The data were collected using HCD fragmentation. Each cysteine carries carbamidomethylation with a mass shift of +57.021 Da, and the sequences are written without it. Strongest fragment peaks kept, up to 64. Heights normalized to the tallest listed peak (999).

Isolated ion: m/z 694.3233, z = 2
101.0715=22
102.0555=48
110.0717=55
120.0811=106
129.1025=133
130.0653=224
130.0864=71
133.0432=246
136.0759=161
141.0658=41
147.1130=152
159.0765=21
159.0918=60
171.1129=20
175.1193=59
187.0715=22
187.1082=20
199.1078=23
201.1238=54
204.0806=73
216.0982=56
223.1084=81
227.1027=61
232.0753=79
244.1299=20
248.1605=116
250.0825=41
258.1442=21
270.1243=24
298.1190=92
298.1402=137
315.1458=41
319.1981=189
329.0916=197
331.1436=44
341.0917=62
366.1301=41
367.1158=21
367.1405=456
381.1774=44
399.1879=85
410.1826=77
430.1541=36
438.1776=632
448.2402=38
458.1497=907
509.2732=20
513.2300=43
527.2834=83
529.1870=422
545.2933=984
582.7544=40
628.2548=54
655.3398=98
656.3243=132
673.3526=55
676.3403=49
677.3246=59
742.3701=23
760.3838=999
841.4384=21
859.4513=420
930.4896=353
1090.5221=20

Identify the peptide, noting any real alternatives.
[-17.0265]-QWCAVSQPEATK - 0.99

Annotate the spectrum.
y_1 147.1130; y_2 248.1605; y_3 319.1981; y_4 448.2402; y_5 545.2933; y_6 673.3526; y_7 760.3838; y_8 859.4513; y_9 930.4896; y_10 1090.5221; b_2 298.1190; b_3 458.1497; b_4 529.1870; b_5 628.2548; y_1-H2O 129.1025; y_1-NH3 130.0864; y_5-H2O 527.2834; y_6-H2O 655.3398; y_6-NH3 656.3243; y_7-H2O 742.3701; y_8-H2O 841.4384; a_2 270.1243; a_3 430.1541; int. AV 171.1129; int. VS 187.1082; int. PE-CO 199.1078; int. CA-CO 204.0806; int. SQ 216.0982; int. PE 227.1027; int. CA 232.0753; int. AVS 258.1442; int. PEA 298.1402; int. CAV 331.1436; int. PEAT 399.1879; imm. Q 101.0715; imm. E 102.0555; imm. C(cam) 133.0432; imm. W 159.0918